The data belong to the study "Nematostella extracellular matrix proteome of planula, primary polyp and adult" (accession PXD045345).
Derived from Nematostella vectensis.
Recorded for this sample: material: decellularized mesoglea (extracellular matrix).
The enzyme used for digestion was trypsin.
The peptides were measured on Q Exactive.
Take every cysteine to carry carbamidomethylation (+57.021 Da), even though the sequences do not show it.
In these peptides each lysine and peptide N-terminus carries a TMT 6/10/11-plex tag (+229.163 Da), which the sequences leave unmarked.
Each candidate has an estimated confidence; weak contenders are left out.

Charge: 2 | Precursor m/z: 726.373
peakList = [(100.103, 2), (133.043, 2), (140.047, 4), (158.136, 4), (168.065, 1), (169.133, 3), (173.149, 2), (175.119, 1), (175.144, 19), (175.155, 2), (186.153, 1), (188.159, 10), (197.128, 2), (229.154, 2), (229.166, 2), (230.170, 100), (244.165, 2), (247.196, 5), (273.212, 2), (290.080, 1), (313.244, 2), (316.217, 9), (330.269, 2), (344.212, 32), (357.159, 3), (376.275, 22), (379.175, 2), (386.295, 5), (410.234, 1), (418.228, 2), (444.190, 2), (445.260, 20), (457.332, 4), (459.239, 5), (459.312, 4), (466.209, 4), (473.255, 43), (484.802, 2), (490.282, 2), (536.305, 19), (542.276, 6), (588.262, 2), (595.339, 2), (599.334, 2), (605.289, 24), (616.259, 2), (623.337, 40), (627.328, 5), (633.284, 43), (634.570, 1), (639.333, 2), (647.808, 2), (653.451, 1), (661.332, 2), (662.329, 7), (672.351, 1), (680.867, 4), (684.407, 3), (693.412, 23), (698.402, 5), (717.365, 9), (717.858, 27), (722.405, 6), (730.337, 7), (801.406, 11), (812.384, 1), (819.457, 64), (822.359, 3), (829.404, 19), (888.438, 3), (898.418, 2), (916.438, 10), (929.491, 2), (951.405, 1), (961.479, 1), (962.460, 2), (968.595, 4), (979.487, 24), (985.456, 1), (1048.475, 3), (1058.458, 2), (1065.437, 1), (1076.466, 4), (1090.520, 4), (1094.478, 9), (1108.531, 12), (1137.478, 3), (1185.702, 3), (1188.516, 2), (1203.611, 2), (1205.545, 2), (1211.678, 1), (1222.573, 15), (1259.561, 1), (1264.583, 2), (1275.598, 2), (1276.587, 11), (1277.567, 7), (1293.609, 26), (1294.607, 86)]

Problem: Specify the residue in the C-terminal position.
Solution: K (lysine).

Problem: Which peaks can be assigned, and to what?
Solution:
376.275: y1 +K
536.305: y2 +C
623.337: y3 +S
722.405: y4 +V
819.457: y5 +P
410.234: y5^2+
979.487: y6 +C
1108.531: y7 +E
344.212: b1 +N
473.255: b2 +E
633.284: b3 +C
730.337: b4 +P
829.404: b5 +V
916.438: b6 +S
1076.466: b7 +C
961.479: y6-H2O
962.460: y6-NH3
1090.520: y7-H2O
616.259: b3-NH3
812.384: b5-NH3
898.418: b6-H2O
1058.458: b7-H2O
316.217: a1
445.260: a2
605.289: a3
801.406: a5
888.438: a6
1048.475: a7
717.365: p-H2O^2+
717.858: p-NH3^2+
169.133: int(PV-CO)
197.128: int(PV)
290.080: int(EC)
357.159: int(CPV)
444.190: int(CPVS)
133.043: immonium C(cam)
230.170: whole tag

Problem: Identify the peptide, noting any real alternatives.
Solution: NECPVSCK
Confidence in the match: almost certain
Alternatives: none

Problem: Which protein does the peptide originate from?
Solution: Nematocyst expressed protein 3 (v1g238654, A7RJ12), residues 80 to 87.

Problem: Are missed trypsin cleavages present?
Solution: The peptide contains none.